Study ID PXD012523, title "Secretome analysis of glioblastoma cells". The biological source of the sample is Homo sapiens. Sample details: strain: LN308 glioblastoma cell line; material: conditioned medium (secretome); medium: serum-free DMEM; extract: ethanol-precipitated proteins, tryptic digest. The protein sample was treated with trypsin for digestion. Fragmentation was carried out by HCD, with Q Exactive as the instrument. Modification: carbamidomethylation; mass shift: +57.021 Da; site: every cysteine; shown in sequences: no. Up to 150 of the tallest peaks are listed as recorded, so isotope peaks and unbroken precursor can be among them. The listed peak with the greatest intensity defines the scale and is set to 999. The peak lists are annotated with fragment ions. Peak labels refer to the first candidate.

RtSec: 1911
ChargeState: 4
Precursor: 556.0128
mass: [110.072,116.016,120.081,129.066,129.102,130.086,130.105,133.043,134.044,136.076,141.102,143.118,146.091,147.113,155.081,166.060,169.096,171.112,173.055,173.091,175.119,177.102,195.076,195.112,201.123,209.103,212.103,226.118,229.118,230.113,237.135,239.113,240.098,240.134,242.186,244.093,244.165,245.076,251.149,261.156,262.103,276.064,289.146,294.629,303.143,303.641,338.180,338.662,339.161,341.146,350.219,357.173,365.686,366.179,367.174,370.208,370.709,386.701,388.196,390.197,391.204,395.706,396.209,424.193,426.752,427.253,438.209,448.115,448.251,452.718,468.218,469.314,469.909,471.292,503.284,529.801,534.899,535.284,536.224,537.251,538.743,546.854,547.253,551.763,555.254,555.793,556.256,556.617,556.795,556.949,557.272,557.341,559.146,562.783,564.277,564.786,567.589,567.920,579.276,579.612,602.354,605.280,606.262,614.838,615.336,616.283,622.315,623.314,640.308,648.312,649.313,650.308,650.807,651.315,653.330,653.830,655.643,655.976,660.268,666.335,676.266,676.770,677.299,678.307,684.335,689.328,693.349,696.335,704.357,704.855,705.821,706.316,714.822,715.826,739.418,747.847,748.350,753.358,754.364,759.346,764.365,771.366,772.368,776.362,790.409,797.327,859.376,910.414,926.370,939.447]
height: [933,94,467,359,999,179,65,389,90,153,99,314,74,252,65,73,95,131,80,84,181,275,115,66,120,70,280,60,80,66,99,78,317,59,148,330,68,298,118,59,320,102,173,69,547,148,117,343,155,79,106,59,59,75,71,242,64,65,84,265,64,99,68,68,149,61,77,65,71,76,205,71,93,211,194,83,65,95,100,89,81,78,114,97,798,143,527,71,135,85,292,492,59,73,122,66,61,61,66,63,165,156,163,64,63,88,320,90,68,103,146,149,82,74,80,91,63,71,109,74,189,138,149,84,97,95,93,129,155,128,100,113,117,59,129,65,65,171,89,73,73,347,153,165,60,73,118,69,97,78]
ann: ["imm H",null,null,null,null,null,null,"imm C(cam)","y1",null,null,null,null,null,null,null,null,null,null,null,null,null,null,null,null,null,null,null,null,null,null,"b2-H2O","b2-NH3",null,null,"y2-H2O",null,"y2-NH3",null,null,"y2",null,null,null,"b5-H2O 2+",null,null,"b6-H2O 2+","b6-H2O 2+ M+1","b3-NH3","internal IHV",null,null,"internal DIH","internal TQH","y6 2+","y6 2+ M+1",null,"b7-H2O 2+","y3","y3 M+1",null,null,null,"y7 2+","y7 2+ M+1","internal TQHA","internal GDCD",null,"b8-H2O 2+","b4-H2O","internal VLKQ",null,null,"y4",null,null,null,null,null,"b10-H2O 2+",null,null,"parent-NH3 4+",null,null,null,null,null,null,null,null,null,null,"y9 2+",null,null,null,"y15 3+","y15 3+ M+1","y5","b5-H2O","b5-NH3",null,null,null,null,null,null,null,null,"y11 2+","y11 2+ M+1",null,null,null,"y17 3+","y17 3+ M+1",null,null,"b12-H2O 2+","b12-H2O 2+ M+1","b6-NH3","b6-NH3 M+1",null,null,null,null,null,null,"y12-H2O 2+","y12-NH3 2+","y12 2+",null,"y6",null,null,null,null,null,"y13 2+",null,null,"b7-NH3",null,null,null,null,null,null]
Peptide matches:
* QQTQHAVEGDCDIHVLKQD (very high)
Mods: only the fixed ones; Mass error: -0.4 ppm; Bond coverage: 13 of 18; Source protein: Alpha-2-HS-glycoprotein (AHSG, P12763); Protein positions: 104-122; Taxon: Bos taurus